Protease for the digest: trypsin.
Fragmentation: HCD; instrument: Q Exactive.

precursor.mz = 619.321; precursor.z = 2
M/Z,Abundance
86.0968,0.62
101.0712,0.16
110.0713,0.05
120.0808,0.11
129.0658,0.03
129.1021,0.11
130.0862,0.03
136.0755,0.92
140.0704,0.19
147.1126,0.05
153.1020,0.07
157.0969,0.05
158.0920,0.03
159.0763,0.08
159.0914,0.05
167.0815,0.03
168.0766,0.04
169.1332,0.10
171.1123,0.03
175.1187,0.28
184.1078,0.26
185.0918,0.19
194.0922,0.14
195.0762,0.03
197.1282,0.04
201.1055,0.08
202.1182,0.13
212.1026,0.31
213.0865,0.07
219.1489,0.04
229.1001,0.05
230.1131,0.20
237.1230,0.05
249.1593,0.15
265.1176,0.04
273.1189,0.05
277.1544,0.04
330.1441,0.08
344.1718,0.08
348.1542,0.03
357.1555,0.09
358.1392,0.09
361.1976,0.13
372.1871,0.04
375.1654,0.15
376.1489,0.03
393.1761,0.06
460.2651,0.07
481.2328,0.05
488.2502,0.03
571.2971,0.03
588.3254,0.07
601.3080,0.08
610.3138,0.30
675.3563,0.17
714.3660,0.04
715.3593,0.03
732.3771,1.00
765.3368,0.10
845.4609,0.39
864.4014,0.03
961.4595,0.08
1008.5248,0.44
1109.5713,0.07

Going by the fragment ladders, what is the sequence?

Neutral precursor mass: 1236.627 Da, from m/z 619.321 at charge 2+.

y ladder, read from the C-terminal end, beginning with water plus a proton (19.018):
y1 175.1187: +156.1009 = R
y2 361.1976: +186.0789 = W
y3 460.2651: +99.0675 = V
y4 588.3254: +128.0603 = Q
y5 675.3563: +87.0309 = S
y6 732.3771: +57.0208 = G
y7 845.4609: +113.0838 = L/I
y8 1008.5248: +163.0639 = Y
y9 1109.5713: +101.0465 = T
MH+ - last y ion: 128.06 = Q

Beginning at a proton (1.007), read the b ions from the N-terminus:
b2 230.1131: +229.1058 = a gap consistent with Q + T
b3 393.1761: +163.0630 = Y

Result: QTYLGSQVWR, 1236.625 Da (calculated). The ladders do not distinguish L from I.

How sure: 99%
Marked peaks: {"86.0968": "imm(L/I)", "101.0712": "a1", "136.0755": "imm(Y)", "158.0920": "y1-NH3", "159.0914": "imm(W)", "171.1123": "int LG", "175.1187": "y1", "202.1182": "a2", "212.1026": "b2-H2O", "213.0865": "b2-NH3", "230.1131": "b2", "237.1230": "int TY-CO", "249.1593": "int YL-CO", "265.1176": "int TY", "273.1189": "int GSQ", "277.1544": "int YL", "344.1718": "y2-NH3", "361.1976": "y2", "372.1871": "int GSQV", "375.1654": "b3-H2O", "376.1489": "b3-NH3", "393.1761": "b3", "460.2651": "y3", "488.2502": "b4-H2O", "571.2971": "y4-NH3", "588.3254": "y4", "610.3138": "parent-H2O 2+", "675.3563": "y5", "714.3660": "y6-H2O", "732.3771": "y6", "845.4609": "y7", "1008.5248": "y8", "1109.5713": "y9"}